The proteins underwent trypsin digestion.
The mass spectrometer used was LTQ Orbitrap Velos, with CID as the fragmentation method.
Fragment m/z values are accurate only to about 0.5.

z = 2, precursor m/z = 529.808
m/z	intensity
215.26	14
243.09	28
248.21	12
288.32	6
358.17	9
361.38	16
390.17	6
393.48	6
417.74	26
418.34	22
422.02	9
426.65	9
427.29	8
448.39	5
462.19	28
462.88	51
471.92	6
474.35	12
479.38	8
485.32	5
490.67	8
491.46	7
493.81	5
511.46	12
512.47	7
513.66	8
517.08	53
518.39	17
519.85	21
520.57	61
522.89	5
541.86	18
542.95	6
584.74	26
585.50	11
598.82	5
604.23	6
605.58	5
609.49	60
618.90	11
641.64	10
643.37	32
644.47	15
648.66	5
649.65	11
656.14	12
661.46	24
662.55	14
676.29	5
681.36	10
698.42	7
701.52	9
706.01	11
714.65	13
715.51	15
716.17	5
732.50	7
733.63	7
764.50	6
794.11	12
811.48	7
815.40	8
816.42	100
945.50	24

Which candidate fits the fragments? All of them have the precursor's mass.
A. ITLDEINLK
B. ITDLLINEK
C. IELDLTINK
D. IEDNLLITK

Candidate D. Looking at matched b and y ions, we get 2 for A, 3 for B, 4 for C and 12 for D.

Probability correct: 0.99
Matched peaks: 248.21 y2 | 361.38 y3 | 474.35 y4 | 701.52 y6 | 816.42 y7 | 945.50 y8 | 243.09 b2 | 358.17 b3 | 698.42 b6 | 811.48 b7 | 681.36 b6-NH3 | 215.26 a2 | 520.57 parent-H2O 2+